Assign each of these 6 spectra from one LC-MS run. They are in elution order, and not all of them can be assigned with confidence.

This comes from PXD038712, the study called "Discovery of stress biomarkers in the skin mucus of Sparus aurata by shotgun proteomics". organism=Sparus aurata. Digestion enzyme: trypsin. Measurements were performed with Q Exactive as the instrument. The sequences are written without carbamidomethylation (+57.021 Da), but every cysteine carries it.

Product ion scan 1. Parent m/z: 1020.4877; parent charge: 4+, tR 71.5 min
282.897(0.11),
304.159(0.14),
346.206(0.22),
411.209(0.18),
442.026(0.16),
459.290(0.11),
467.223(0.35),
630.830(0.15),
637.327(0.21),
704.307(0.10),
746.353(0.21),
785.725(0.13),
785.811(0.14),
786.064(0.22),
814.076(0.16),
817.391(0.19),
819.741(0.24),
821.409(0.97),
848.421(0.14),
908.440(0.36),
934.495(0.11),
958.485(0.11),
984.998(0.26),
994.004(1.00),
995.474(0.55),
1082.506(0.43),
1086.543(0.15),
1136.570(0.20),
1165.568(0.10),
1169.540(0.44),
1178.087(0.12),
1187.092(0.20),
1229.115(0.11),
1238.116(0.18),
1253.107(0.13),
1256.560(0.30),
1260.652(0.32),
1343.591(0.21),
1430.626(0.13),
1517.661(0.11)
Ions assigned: nothing assigned
First choice: none found
Neutral mass: 4077.922 Da

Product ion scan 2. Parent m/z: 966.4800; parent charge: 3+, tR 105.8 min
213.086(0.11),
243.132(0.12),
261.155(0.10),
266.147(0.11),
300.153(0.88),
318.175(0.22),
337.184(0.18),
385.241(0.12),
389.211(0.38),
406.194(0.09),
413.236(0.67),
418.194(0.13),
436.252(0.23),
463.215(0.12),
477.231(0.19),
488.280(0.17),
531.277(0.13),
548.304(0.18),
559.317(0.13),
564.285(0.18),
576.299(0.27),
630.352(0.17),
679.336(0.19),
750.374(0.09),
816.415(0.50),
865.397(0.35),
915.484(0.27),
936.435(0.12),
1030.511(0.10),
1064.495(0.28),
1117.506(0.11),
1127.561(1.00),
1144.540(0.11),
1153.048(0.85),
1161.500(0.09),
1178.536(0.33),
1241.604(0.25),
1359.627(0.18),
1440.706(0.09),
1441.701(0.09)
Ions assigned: nothing assigned
First choice: not identified
Neutral mass: 2896.418 Da

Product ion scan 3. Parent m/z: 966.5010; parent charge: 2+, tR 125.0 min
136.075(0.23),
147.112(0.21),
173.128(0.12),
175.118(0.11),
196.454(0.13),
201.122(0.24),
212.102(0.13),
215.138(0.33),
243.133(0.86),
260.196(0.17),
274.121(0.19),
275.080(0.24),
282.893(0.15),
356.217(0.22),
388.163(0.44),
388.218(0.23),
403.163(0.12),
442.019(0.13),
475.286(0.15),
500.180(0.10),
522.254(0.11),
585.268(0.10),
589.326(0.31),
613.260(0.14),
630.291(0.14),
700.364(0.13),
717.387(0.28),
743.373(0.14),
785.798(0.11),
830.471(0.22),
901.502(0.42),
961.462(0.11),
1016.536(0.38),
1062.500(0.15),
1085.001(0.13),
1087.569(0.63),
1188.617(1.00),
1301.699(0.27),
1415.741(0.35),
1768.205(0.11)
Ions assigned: nothing assigned
First choice: unidentified
Neutral mass: 1930.987 Da

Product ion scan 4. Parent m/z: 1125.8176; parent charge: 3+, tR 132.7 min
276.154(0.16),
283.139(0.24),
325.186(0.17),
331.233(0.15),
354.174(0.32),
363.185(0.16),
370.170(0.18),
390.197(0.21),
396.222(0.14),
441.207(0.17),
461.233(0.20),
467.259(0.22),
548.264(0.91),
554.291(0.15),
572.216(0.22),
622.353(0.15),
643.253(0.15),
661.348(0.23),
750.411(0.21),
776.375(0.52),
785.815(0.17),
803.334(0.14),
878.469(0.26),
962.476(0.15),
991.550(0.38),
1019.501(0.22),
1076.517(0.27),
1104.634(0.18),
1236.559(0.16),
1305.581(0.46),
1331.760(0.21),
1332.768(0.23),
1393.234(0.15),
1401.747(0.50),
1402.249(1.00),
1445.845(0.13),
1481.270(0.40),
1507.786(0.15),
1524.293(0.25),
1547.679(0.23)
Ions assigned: nothing assigned
First choice: none found
Neutral mass: 3374.431 Da
Seems to contain ions of: AAALSSAPVQQQQQHQQQINLLLQQYQALK (3+), giving y3 331.233, y5 622.353, y6 750.411, y7 878.469, y8 991.550, y9 1104.634, y11 1331.760

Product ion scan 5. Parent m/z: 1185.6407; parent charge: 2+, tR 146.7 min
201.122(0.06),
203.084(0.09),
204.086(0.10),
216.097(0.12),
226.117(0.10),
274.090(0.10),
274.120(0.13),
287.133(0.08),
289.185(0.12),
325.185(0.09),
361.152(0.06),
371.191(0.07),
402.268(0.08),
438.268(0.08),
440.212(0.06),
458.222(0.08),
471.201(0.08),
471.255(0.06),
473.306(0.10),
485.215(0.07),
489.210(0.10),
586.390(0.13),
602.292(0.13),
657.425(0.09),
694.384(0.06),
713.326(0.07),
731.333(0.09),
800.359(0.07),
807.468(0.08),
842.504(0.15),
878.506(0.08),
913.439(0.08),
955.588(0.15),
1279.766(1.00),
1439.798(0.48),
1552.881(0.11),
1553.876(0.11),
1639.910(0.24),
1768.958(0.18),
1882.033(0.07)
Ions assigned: nothing assigned
First choice: unidentified
Neutral mass: 2369.267 Da

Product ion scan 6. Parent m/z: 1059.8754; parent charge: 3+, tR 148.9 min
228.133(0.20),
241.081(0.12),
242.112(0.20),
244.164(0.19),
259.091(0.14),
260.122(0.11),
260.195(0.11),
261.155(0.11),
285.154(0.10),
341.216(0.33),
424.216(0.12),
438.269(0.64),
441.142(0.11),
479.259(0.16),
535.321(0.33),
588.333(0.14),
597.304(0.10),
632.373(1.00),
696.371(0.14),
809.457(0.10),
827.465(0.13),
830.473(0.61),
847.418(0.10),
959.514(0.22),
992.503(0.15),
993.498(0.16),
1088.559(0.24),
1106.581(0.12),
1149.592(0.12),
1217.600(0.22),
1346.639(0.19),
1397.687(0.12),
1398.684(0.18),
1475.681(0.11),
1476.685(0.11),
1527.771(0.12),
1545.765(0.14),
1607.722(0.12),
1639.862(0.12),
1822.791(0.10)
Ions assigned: nothing assigned
First choice: no reliable match
Neutral mass: 3176.604 Da